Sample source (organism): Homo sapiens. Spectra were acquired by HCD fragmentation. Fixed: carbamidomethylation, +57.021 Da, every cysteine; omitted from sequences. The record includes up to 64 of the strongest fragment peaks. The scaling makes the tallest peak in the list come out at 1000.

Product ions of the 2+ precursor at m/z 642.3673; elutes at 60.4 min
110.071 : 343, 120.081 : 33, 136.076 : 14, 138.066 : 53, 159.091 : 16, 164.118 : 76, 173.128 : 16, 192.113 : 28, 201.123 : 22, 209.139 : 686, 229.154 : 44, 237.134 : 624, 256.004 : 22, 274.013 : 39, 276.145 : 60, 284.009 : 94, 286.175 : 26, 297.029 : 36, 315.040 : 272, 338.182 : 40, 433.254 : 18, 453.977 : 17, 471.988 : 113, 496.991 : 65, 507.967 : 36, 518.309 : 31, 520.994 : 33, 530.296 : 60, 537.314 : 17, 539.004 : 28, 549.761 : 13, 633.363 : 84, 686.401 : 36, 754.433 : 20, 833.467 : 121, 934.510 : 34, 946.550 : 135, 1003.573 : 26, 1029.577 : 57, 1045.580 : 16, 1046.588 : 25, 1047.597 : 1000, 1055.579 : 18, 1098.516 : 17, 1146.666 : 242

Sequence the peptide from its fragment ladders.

The precursor sits at m/z 642.3673 with charge 2+, so the neutral mass is 1282.720 Da.

y ions, from the C-terminus, starting at water plus a proton (19.018):
y2 229.154: +210.136 = a gap that fits L/I + P (order open)
y3 286.175: +57.021 = G
y5 530.296: +244.121 = a gap that fits F + P, or L/I + M (order open)
y6 686.401: +156.105 = R
y7 833.467: +147.066 = F
y8 946.550: +113.083 = L/I
y9 1047.597: +101.047 = T
y10 1146.666: +99.069 = V
Gap between the last y ion and the whole peptide (MH+): 137.06 = H

b ladder from the N-terminus, baseline proton = 1.007:
b2 237.134: +236.127 = a gap that fits H + V (order open)
b3 338.182: +101.048 = T
b? 754.433: +416.251 = an open gap
b? 1055.579: +301.146 = an open gap
Mass difference, last b ion to MH+ minus H2O: 210.14 = a gap that fits L/I + P (order open)

Result: HVTLFR[gap 244.121]G[gap 210.136], incomplete where a mass is shown. L stands for leucine or isoleucine, which have the same mass.

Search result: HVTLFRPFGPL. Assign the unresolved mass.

244.121: PF, 244.121 by calculation
210.136: PL, 210.137 by calculation
The peptide's calculated mass is 1282.719 Da.

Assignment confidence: secure, 99%
Identified fragments: y9 1047.597; a2 209.139; b2 237.134; imm. H 110.071; y10 1146.666; y8 946.550; y7 833.467; p-H2O(2+) 633.363; y5 530.296; y2 229.154; b3 338.182; y6 686.401; imm. F 120.081; TLFR internal 518.309; y3 286.175; VT internal 201.123; b6 754.433; b9 1055.579; b4-H2O 433.254; VT-CO internal 173.128